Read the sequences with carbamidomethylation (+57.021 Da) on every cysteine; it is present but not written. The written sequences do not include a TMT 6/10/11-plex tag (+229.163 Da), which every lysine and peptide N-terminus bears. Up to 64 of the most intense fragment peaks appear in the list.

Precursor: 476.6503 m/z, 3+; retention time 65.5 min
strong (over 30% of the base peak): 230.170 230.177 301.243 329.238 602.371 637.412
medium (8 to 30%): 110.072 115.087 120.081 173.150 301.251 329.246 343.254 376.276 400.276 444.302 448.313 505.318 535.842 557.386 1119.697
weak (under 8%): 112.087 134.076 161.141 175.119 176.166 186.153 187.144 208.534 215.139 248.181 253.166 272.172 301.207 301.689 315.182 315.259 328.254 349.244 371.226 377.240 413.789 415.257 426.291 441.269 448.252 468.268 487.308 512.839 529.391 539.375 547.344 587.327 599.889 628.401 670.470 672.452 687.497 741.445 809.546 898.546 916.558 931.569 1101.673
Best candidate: LTLLRPEK (0.99)
Formula: C60[13C]8H120N14[15N]2O16
Calculated monoisotopic mass: 1426.9277 Da
Share of listed intensity explained: 35%
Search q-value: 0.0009
Protein match: Mucin-16 (MUC16, Q8WXI7)
Taxon: Homo sapiens
Observed mass: 1426.929 Da
Residues whose order the peaks leave open: none
Peak annotations: whole tag (230.170), y3+ (602.371), b3+ (557.386), b2+ (444.302), y1+ (376.276), b1+ (343.254), y2+ (505.318), R-NH3 immonium (112.087), b4+ (670.470), a1+ (315.259), a3+ (529.391), y4-NH3+ (741.445), y2++ (253.166), b5-NH3+ (809.546), b5++ (413.789), y3++ (301.689), b2-H2O+ (426.291), b3-H2O+ (539.375), y2-H2O+ (487.308), y4-NH3++ (371.226)

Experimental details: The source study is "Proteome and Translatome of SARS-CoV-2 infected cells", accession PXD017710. The specimen is from Homo sapiens. The proteins were cleaved with trypsin. Note that the data were acquired on Q Exactive HF with HCD fragmentation.